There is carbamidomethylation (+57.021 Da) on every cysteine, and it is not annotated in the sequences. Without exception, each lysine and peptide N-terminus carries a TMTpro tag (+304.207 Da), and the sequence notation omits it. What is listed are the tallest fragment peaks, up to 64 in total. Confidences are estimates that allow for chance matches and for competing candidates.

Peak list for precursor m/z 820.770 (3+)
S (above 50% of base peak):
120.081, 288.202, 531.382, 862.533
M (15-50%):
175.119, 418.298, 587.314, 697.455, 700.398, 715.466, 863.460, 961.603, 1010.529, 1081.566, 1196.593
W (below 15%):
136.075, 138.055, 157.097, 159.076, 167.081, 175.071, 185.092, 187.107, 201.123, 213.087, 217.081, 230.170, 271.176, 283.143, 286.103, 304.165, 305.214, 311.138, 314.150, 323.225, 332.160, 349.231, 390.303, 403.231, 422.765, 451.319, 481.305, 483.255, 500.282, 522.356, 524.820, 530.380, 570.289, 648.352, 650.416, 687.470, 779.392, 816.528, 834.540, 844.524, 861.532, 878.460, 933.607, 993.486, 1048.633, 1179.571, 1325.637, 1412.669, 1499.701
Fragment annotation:
y1 +R: 175.119
y2 +I: 288.202
y3 +D: 403.231
y4 +P: 500.282
y5 +S: 587.314
y6 +L: 700.398
y7 +Y: 863.460
y8 +F: 1010.529
y9 +A: 1081.566
y10 +N(+0.98): 1196.593
y11 +E: 1325.637
y12 +S: 1412.669
y13 +S: 1499.701
b1 +L: 418.298
b2 +L: 531.382
b4 +PS: 715.466
b5 +F: 862.533
b6 +V: 961.603
b7 +S: 1048.633
y2-NH3: 271.176
y4-NH3: 483.255
y5-NH3: 570.289
y10-NH3: 1179.571
b4-H2O: 697.455
b5-H2O: 844.524
a1: 390.303
a4: 687.470
a5: 834.540
a6: 933.607
int(PS-CO): 157.097
int(PS-H2O): 167.081
int(SS): 175.071
int(PS): 185.092
int(VS): 187.107
int(LS): 201.123
int(PD): 213.087
int(SE): 217.081
int(FY-CO): 283.143
int(FY): 311.138
int(PSF-H2O): 314.150
int(PSF): 332.160
imm. F: 120.081
imm. Y: 136.075
intact tag: 305.214
Shortlist:
* LLPSFVSSEN(+0.98)AFYLSPDIR: 0.99
Modified residues: deamidation on N10 | Theoretical neutral mass: 2459.2909 Da | Explained intensity: 89% | Backbone bonds with an ion: 17 of 18 | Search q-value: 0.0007 | Order taken from the database: P3-S4

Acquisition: Species of origin: Homo sapiens. The peptides come from proteins digested with trypsin. Fragmentation was carried out by HCD, with Orbitrap Exploris 480 as the instrument.